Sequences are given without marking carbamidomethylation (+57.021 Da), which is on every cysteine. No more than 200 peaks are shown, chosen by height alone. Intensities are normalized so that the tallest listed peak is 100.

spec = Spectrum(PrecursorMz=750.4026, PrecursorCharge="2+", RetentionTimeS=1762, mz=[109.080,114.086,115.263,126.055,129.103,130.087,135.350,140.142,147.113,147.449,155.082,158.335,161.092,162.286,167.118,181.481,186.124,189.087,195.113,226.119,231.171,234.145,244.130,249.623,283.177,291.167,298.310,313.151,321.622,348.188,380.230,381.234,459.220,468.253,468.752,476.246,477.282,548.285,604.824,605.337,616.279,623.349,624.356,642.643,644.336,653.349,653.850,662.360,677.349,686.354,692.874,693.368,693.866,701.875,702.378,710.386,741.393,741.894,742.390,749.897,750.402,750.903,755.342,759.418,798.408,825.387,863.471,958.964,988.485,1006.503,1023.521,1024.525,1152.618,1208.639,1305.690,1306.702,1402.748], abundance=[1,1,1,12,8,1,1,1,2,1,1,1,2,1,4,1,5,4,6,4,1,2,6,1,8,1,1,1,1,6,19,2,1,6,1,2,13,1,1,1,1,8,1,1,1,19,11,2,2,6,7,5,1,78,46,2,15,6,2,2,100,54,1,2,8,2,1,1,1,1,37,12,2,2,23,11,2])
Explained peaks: 129.10 is y1-H2O | 130.09 is y1-NH3 | 147.11 is y1 | 155.08 is PG internal | 167.12 is a2 | 186.12 is GK internal | 195.11 is b2 | 226.12 is PQ internal | 234.15 is y2 | 283.18 is PGK internal | 291.17 is y3 | 348.19 is y4 | 380.23 is PPGK internal | 381.23 is PPGK internal iso1 | 459.22 is y5-NH3 | 476.25 is y5 | 477.28 is b5 | 548.29 is PQGPPA internal | 604.82 is y13 2+ | 605.34 is PPGKPQ internal | 644.34 is y7 | 653.35 is y14 2+ | 653.85 is y14 2+ iso1 | 677.35 is b15 2+ | 692.87 is y15-H2O 2+ | 701.88 is y15 2+ | 702.38 is y15 2+ iso1 | 741.39 is y8 | 742.39 is y8 iso1 | 750.40 is parent 2+ | 750.90 is parent 2+ iso1 | 759.42 is b8 | 798.41 is y9 | 1006.50 is y11-NH3 | 1023.52 is y11 | 1024.53 is y11 iso1 | 1152.62 is b12 | 1208.64 is y13 | 1305.69 is y14 | 1306.70 is y14 iso1 | 1402.75 is y15
Leading candidate: PPPGKPQGPPAQGGSK
How sure: confident, 99%
Chemical formula: C66H106N20O20
Calculated monoisotopic mass: 1498.7892 Da
Precursor error: +0.9 ppm
Order taken from the database: G4-K5, P6-Q7, P10-A11

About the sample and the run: Species: Homo sapiens. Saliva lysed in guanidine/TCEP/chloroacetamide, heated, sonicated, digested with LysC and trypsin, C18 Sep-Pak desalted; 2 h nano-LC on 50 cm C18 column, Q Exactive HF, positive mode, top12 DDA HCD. Recorded for this sample: material: stimulated saliva; extract: LysC and trypsin digest; method: nano-LC C18 reversed phase, Q Exactive HF, top12 DDA HCD. Dissociation method: HCD.